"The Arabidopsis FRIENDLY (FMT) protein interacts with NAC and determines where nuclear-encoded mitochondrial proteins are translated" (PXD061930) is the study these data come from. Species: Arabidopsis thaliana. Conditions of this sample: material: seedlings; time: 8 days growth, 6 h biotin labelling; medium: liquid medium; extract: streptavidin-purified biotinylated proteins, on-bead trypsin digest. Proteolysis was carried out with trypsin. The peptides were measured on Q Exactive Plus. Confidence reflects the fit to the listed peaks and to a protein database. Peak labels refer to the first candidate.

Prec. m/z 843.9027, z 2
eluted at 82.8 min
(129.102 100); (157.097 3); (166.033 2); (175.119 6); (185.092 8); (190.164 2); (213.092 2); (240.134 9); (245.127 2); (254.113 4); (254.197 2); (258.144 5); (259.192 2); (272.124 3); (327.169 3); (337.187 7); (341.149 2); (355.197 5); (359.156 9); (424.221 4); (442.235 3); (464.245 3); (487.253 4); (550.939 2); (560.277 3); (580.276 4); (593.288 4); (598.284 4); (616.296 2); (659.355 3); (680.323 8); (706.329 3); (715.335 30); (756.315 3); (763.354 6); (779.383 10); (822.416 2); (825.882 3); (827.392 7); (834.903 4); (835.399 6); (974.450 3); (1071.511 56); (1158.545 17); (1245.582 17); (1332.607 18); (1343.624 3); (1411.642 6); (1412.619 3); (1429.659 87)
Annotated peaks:
m/z 1429.66: y13
m/z 1071.51: y9
m/z 715.34: y13^2
m/z 1332.61: y12
m/z 1158.55: y10
m/z 1245.58: y11
m/z 779.38: y14^2
m/z 240.13: b2-18
m/z 359.16: internal PSSS
m/z 185.09: internal PS
m/z 680.32: y6
m/z 827.39: y7
m/z 337.19: b3-18
m/z 835.40: precursor-17^2
m/z 1411.64: y13-18
m/z 175.12: y1
m/z 258.14: b2
m/z 355.20: b3
m/z 254.11: internal PSS-18
m/z 598.28: b6-18
m/z 593.29: y5
m/z 834.90: precursor-18^2
m/z 424.22: b4-18
m/z 442.24: b4
m/z 1412.62: y13-17
m/z 464.25: y4
m/z 974.45: y8
m/z 157.10: internal PS-28
m/z 706.33: y13-18^2
m/z 272.12: internal PSS
m/z 245.13: y2-17
m/z 616.30: b6
Proposed peptide: (ac)-SKPSSSPFFSETTSR 0.99
Formula: C73H111N19O27 | Theoretical neutral mass: 1685.7897 Da | Precursor error: +0.7 ppm | Matched intensity: 71% | Bonds covered: 12 of 14 | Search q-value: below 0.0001 | Measured neutral mass: 1685.791 Da